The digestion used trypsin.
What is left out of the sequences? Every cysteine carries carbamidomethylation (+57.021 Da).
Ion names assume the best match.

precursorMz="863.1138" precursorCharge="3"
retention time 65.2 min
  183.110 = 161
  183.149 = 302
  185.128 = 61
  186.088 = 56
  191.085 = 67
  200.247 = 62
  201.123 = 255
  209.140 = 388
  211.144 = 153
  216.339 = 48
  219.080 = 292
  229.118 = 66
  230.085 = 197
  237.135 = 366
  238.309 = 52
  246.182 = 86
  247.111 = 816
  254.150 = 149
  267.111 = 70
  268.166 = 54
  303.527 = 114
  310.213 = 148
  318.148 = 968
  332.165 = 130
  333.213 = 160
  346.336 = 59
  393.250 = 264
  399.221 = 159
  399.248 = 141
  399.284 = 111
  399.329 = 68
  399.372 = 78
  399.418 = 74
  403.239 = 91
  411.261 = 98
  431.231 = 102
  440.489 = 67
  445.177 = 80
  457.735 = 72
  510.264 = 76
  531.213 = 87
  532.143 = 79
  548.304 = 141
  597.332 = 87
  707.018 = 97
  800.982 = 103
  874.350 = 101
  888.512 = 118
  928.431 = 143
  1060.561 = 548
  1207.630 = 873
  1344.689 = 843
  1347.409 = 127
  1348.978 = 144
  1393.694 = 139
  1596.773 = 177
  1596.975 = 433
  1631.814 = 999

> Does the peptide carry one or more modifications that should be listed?
Yes (oxidation on M2).

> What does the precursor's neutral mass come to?
2586.320 Da, i.e. (m/z − 1.00728) × 3.

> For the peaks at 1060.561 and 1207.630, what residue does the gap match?
Gap of 147.069 observed, consistent with residue mass 147.068 for phenylalanine (F).

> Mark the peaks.
246.182: y2 +VK; 333.213: y3 +S; 548.304: y5 +SQ; 888.512: y8 +VQL; 1060.561: y10 +GD; 1207.630: y11 +F; 1344.689: y12 +H; 1631.814: y14 +TW; 247.111: b2 +VM[Oxidation]; 318.148: b3 +A; 431.231: b4 +L; 254.150: b3-CH4SO; 403.239: a4; 183.149: internal PI-CO; 185.128: internal AL; 191.085: internal M[Oxidation]A-CO; 201.123: internal LS; 211.144: internal PI; 219.080: internal M[Oxidation]A; 310.213: internal PIV; 332.165: internal M[Oxidation]AL; 411.261: internal PIVT

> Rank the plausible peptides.
VM[Oxidation]ALSEPIVTWHFGDVQLSQSVK
Match confidence: 99%

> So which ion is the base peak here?
Peak m/z 1631.814 -> y14: the last 14 residues (TWHFGDVQLSQSVK), charge 1+.

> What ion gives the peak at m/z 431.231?
m/z 431.231: b4, the first 4 residues (VMAL), charge 1+.